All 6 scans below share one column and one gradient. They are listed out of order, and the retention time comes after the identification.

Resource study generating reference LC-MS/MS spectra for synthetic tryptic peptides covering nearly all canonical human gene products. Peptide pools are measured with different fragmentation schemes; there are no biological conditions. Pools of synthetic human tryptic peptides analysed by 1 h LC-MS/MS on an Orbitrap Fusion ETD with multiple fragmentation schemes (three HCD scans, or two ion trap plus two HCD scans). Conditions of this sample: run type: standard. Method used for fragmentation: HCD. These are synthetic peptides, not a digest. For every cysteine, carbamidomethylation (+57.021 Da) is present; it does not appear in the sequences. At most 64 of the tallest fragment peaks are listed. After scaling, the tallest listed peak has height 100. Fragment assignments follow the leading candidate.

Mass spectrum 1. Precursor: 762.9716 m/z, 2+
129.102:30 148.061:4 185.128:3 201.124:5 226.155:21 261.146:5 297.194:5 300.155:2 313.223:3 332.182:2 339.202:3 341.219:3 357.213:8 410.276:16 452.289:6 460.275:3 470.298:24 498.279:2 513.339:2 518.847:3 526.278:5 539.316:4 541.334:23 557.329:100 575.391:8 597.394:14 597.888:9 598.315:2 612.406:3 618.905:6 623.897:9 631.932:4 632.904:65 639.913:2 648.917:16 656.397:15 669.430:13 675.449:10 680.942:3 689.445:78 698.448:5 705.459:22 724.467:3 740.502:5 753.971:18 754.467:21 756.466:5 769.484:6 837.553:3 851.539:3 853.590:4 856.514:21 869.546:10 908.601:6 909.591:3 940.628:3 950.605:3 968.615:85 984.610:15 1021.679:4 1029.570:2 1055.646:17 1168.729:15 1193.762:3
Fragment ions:
y1 148.061
y2 261.146
y3 332.182
y4 460.275
y5 557.329
y6 656.397
y7 769.484
y8 856.514
y9 984.610
y10 1055.646
y11 1168.729
y12++ 648.917
y13++ 705.459
b3 357.213
b4 470.298
b5 541.334
b6 669.430
b7 756.466
b8 869.546
b9 968.615
b11 1193.762
b12++ 632.904
b13++ 689.445
y5-H2O 539.316
y12-H2O++ 639.913
b3-H2O 339.202
b4-H2O 452.289
b8-H2O 851.539
b9-H2O 950.605
b12-H2O++ 623.897
a2 201.124
a5 513.339
parent-H2O++ 753.971
internal-LA 185.128
internal-PK 226.155
internal-PKA 297.194
internal-KLA 313.223
internal-PKAL 410.276
parent-H2O++ M+1 754.467
Candidate sequences:
* DLKLAKSLVPKALE, probability 0.99
Eluted at 39.5 min

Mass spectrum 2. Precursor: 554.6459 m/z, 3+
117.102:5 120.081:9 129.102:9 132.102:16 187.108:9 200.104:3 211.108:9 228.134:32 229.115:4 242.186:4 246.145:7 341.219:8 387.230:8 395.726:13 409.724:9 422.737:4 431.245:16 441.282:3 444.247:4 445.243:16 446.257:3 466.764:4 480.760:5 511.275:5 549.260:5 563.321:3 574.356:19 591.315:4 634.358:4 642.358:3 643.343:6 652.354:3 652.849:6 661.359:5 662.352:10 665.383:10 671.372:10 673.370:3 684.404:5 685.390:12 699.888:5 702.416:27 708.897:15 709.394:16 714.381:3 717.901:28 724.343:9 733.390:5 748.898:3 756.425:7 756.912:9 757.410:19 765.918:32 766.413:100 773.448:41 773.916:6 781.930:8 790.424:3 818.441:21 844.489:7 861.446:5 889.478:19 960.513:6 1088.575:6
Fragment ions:
y1 132.102
y2 246.145
y4 446.257
y5 574.356
y6 702.416
y7 773.448
y7++ 387.230
y8 844.489
y12++ 661.359
y13++ 717.901
y14++ 781.930
b2 228.134
b3 341.219
b6 671.372
b7 818.441
b7++ 409.724
b8 889.478
b8++ 445.243
b9 960.513
b9++ 480.760
b10 1088.575
b12++ 665.383
b13++ 708.897
b14++ 765.918
y6-H2O 684.404
y6-NH3 685.390
y7-NH3 756.425
y12-H2O++ 652.354
y12-NH3++ 652.849
y13-NH3++ 709.394
b2-NH3 211.108
b13-H2O++ 699.888
b14-H2O++ 756.912
b14-NH3++ 757.410
internal-AQ 200.104
internal-LK 242.186
internal-AQKL 441.282
internal-LKSD 444.247
imm(F) 120.081
Candidate sequences:
* VQLKSDFAAQKLSNL, probability 0.99
Eluted at 36.5 min

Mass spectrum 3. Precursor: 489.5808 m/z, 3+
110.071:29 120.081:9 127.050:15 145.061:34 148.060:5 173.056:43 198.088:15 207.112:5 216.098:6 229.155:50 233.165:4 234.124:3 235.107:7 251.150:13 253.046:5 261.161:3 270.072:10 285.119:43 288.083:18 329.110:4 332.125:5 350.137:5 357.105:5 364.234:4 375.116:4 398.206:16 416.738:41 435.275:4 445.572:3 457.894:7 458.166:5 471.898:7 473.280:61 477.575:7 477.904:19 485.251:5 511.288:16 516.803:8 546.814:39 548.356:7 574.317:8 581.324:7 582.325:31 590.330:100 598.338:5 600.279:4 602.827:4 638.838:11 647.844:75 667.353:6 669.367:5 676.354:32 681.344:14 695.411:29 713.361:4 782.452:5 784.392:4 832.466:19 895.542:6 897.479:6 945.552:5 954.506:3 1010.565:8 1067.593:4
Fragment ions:
y1 148.060
y2 285.119
y3 398.206
y4 511.288
y5 582.325
y6 695.411
y7 832.466
y7++ 416.738
y8 945.552
y8++ 473.280
y9++ 546.814
y10++ 590.330
y11++ 647.844
y12++ 676.354
b2 173.056
b3 288.083
b4 375.116
y10-H2O++ 581.324
y11-H2O++ 638.838
y12-H2O++ 667.353
b3-H2O 270.072
b4-H2O 357.105
a2 145.061
internal-SF-CO 207.112
internal-FL-CO 233.165
internal-SF 235.107
internal-LH 251.150
internal-FL 261.161
internal-DSF-H2O 332.125
internal-DSF 350.137
internal-LHL 364.234
internal-LHLA 435.275
internal-SFLH 485.251
imm(H) 110.071
imm(F) 120.081
Candidate sequences:
* DGDSFLHLAIIHE, probability 0.99
Eluted at 48.0 min

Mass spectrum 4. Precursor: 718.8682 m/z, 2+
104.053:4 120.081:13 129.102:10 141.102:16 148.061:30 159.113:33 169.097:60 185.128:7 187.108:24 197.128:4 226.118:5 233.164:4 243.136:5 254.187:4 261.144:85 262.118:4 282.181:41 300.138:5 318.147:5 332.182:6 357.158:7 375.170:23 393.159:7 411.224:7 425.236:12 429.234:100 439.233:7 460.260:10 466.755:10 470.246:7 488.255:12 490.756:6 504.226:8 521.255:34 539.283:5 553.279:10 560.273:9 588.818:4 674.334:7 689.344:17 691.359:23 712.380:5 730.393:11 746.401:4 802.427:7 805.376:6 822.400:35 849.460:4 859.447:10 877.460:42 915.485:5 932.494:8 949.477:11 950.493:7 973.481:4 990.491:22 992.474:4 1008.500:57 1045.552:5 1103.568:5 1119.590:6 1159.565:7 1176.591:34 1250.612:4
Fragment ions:
y1 148.061
y2 261.144
y3 332.182
y4 429.234
y5 560.273
y8 949.477
y10 1119.590
b2 187.108
b3 318.147
b4 375.170
b5 488.255
b7 730.393
b8 877.460
b8++ 439.233
b9 1008.500
b10++ 553.279
b11 1176.591
y2-H2O 243.136
y4-H2O 411.224
b2-H2O 169.097
b3-H2O 300.138
b4-H2O 357.158
b5-H2O 470.246
b7-H2O 712.380
b8-H2O 859.447
b9-H2O 990.491
b11-NH3 1159.565
a2 159.113
a5 460.260
a8 849.460
internal-AL 185.128
internal-NF 262.118
internal-PAL 282.181
internal-NFM 393.159
internal-KNFM 521.255
imm(M) 104.053
imm(F) 120.081
Candidate sequences:
* SVMGIKNFMPALE, probability 0.99
Eluted at 49.9 min

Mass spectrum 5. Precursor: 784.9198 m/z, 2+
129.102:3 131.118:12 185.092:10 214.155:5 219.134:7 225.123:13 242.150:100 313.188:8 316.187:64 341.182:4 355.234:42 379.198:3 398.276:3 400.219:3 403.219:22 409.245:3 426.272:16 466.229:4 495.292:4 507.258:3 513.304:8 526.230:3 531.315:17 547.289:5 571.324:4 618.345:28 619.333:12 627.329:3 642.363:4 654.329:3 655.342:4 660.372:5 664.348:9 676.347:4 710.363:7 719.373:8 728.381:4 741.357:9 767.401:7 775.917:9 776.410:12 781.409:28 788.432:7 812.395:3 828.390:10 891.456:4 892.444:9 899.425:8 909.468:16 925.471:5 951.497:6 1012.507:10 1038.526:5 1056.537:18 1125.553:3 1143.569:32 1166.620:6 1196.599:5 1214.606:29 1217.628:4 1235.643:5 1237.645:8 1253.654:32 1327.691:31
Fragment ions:
y2 219.134
y3 316.187
y4 403.219
y5 531.315
y6 618.345
y7 781.409
y8 909.468
y9 1056.537
y10 1143.569
y11 1214.606
y12 1327.691
y12++ 664.348
y13++ 728.381
b2 242.150
b3 355.234
b4 426.272
b5 513.304
b6 660.372
b7 788.432
b8 951.497
b9 1038.526
b10 1166.620
b11 1253.654
b11++ 627.329
b13++ 719.373
y8-H2O 891.456
y8-NH3 892.444
y10-H2O 1125.553
y11-H2O 1196.599
y12-H2O++ 655.342
b2-NH3 225.123
b4-NH3 409.245
b5-H2O 495.292
b6-H2O 642.363
b11-H2O 1235.643
b13-H2O++ 710.363
a2 214.155
a4 398.276
parent-H2O++ 775.917
parent-NH3++ 776.410
internal-SP 185.092
internal-QLA 313.188
internal-YSK 379.198
internal-QLAS 400.219
internal-YSKS 466.229
internal-QYSK 507.258
internal-SFQY 526.230
Candidate sequences:
* LQLASFQYSKSPSL, probability 0.99
Eluted at 42.3 min

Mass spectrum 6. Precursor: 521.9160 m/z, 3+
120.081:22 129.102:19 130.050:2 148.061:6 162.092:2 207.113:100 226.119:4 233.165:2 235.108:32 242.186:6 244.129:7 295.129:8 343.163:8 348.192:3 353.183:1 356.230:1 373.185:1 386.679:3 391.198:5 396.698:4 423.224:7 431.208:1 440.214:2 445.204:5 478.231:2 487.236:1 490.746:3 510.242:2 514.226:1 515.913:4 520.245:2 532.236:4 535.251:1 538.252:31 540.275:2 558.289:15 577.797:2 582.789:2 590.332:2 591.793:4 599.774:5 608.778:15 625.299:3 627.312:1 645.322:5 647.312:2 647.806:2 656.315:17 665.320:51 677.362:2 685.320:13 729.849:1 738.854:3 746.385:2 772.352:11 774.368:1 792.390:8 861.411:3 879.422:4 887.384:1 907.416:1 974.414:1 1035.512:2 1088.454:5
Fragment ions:
y1 148.061
y2 295.129
y3 423.224
y4 538.252
y5 685.320
y5++ 343.163
y6 772.352
y6++ 386.679
y7 887.384
y8 974.414
y9 1088.454
y10++ 608.778
y11++ 665.320
y12++ 738.854
b2 235.108
b3 348.192
b5 590.332
b6 677.362
b7 792.390
b7++ 396.698
b8 879.422
b8++ 440.214
y1-H2O 130.050
y4-H2O 520.245
y10-H2O++ 599.774
y11-H2O++ 656.315
y12-H2O++ 729.849
b8-H2O 861.411
b8-H2O++ 431.208
a2 207.113
parent-H2O+++ 515.913
internal-IK 242.186
internal-DK 244.129
internal-IKN 356.230
internal-FDK 391.198
internal-KNSD 445.204
internal-SFDK 478.231
imm(F) 120.081
Candidate sequences:
* SFIKNSDSFDKFE, probability 0.99
Eluted at 33.8 min